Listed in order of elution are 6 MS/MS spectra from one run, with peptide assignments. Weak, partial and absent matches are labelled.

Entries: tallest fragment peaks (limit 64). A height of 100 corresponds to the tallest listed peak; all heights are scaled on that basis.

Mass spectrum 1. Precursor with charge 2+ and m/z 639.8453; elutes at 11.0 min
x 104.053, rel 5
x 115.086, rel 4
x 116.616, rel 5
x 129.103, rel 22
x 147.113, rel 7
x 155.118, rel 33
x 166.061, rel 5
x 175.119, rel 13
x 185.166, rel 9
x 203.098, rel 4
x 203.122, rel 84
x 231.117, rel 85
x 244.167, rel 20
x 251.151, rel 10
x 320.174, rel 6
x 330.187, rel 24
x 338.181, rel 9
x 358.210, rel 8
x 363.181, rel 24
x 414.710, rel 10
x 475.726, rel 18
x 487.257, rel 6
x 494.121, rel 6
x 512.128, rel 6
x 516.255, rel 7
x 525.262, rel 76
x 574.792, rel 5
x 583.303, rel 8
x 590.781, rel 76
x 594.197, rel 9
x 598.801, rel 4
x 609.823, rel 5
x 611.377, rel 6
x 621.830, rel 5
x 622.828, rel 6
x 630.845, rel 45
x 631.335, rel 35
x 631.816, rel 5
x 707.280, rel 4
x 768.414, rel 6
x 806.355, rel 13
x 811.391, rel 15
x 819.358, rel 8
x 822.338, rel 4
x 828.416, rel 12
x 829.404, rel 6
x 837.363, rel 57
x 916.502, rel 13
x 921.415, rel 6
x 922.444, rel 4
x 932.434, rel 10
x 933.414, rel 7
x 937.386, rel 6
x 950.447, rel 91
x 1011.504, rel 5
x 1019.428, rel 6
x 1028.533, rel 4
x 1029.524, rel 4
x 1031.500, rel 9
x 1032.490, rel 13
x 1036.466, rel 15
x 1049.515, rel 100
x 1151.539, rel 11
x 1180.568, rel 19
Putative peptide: LHSIPPRDMGR (confidence 0.85) or none of these (confidence 0.15)
Peaks accounted for: 104.053 immonium M, 175.119 y1, 251.151 b2, 320.174 b3-18, 338.181 b3, 363.181 y3, 414.710 y7^2, 583.303 y10^2, 811.391 y7-17, 828.416 y7, 916.502 b8, 1011.504 y9-17, 1028.533 y9, 1029.524 b9-18

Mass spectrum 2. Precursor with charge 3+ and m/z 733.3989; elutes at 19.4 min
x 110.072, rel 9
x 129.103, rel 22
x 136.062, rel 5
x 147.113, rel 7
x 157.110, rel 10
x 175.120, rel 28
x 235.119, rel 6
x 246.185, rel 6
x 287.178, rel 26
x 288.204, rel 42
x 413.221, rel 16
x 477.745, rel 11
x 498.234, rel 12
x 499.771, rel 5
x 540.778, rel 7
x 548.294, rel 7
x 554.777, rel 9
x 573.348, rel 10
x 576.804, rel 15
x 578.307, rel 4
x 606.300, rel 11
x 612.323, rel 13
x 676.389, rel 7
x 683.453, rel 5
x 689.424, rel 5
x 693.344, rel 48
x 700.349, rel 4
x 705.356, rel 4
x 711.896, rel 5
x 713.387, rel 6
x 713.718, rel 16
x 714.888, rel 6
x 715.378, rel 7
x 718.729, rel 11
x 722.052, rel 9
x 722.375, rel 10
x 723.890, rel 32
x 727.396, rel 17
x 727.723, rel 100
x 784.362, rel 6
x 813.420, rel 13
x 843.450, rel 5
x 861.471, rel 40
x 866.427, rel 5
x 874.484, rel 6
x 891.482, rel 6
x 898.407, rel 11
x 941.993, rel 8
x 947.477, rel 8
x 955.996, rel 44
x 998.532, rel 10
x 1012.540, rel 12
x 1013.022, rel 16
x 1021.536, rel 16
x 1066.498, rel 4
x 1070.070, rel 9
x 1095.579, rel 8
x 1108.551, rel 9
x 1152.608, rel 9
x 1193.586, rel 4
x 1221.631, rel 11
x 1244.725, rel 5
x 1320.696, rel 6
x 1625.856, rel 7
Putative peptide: not identified

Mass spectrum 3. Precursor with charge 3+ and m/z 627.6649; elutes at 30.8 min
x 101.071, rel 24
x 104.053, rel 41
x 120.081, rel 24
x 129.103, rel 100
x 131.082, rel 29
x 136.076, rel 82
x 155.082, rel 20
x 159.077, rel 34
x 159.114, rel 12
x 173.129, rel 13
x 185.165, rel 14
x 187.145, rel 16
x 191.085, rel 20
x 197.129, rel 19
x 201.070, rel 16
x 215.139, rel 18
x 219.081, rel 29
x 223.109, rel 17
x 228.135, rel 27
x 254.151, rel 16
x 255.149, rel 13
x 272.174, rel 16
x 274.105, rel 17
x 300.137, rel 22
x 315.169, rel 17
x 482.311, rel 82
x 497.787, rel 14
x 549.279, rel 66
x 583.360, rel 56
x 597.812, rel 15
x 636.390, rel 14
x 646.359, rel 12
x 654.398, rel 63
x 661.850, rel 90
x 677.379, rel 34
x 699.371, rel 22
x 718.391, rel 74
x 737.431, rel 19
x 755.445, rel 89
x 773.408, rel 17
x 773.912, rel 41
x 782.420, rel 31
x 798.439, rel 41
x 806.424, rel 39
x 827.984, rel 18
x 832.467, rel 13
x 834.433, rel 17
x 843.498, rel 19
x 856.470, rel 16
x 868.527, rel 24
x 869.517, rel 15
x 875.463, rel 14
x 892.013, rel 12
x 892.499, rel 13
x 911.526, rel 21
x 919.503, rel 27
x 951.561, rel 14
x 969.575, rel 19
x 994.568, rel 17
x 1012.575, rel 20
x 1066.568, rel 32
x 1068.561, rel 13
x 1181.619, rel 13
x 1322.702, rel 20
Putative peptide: no reliable match

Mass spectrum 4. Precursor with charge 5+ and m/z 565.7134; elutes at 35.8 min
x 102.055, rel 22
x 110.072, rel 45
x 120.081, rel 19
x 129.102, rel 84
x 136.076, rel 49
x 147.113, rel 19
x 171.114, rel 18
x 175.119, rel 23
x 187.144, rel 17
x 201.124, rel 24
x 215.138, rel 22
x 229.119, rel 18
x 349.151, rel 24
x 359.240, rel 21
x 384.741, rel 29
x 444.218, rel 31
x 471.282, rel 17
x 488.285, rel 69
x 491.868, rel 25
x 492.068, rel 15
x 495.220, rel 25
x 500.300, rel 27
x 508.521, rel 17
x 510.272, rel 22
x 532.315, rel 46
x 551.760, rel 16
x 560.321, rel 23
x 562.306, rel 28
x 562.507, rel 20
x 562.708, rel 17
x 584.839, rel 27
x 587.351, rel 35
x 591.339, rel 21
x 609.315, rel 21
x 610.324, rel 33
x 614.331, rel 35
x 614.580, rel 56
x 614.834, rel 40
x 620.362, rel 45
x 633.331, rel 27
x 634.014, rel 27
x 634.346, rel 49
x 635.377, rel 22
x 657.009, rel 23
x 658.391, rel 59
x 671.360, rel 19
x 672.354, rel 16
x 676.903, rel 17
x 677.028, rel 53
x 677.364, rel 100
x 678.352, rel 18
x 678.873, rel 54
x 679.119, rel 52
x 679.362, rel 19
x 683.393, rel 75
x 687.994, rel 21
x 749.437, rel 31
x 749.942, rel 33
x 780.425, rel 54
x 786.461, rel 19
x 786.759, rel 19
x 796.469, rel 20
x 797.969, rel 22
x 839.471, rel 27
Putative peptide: ILRENGIEAYK(+42.01)VMHEAAAKAVELAR (confidence 0.75) or ILRENGIEAYKVMHEAAAK(+42.01)AVELAR (confidence 0.10)
Peaks accounted for, taking the likeliest candidate: 102.055 immonium E, 110.072 immonium H, 136.076 immonium Y, 175.119 y1, 359.240 y3, 384.741 y7-18^2, 488.285 y4, 500.300 y10^2, 562.306 prec-17^5, 562.507 prec-17^5 isotope, 562.708 prec-17^5 2nd isotope, 587.351 y5, 609.315 b15^3, 610.324 y16^3, 634.014 y17^3, 634.346 y17^3 isotope, 658.391 y6, 677.028 y18^3, 677.364 y18^3 isotope, 683.393 b6, 780.425 b13^2, 796.469 b7

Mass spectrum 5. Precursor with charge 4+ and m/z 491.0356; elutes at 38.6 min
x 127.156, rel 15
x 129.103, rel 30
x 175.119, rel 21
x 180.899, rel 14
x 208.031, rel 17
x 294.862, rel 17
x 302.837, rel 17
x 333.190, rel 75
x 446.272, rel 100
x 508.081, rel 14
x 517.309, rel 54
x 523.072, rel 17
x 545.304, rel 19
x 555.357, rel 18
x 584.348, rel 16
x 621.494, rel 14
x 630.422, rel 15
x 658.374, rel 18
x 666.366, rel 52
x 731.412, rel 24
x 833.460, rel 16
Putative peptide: unassigned

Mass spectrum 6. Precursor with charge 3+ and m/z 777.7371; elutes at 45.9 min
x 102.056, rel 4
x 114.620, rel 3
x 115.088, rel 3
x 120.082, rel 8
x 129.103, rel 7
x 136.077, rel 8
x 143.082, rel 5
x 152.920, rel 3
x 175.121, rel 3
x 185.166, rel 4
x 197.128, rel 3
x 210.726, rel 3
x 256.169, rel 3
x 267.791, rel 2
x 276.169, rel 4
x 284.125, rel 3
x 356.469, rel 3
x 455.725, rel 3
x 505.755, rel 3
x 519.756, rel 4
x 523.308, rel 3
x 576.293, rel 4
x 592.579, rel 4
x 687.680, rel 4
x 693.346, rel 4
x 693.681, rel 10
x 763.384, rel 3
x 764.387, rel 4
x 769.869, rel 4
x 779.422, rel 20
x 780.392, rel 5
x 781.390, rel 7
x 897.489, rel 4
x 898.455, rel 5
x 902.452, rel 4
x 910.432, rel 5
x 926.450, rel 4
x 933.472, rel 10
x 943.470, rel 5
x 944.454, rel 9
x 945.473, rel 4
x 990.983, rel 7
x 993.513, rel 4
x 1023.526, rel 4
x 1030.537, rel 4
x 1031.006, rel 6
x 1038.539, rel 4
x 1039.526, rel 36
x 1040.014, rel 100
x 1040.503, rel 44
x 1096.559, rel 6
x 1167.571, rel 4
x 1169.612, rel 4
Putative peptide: not identified

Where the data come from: The biological material was derived from Desulfofundulus sp. TPOSR. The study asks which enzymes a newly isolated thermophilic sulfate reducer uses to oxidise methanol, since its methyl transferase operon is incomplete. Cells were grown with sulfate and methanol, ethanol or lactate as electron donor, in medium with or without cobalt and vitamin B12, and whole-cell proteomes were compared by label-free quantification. The sample: strain: TPOSR (DSM 110707); genome: GCF_011393055.1; material: cells; treatment: lactate (20 mM) as electron donor; time: mid-exponential phase. The peptides come from proteins digested with trypsin. Data were collected with HCD fragmentation on Orbitrap Exploris 480.